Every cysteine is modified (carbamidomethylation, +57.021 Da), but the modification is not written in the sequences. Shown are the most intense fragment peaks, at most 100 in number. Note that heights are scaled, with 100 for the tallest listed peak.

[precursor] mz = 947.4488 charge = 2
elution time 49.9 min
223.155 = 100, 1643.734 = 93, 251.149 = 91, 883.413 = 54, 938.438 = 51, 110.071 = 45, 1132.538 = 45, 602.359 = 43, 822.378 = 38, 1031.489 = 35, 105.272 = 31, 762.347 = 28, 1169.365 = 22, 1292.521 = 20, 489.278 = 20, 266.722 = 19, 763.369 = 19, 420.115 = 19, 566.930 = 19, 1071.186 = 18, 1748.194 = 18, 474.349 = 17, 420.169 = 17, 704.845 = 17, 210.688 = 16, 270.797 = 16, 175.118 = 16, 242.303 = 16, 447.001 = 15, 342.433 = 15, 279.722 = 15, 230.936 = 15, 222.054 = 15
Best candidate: HIGPNQDTPCGDIGVGTR 90%
Mods: only the fixed ones | Theoretical neutral mass: 1892.8799 Da | Cleavages seen: 6 of 17 | Precursor neutral mass: 1892.883 Da
Peak labels: y1 = 175.12, y5 = 489.28, y6 = 602.36, y10 = 1031.49, y11 = 1132.54, y16 = 1643.73, y16²⁺ = 822.38, b2 = 251.15, b7 = 762.35, b12 = 1292.52, a2 = 223.16, p-H2O²⁺ = 938.44, imm. H = 110.07

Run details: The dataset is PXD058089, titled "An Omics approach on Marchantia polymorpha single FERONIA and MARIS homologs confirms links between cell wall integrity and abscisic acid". Organism: Marchantia polymorpha. Sample details: run type: fraction series; material: thallus with rhizoids; pooled conditions: Tak-1, Tak-2, Mpfer-1, Mpmri-1; extract: strong cation exchange fractionation; fraction: SCX fraction 8. The protease used was trypsin. The peptide ions were fragmented by HCD; the mass spectrometer was Q Exactive Plus.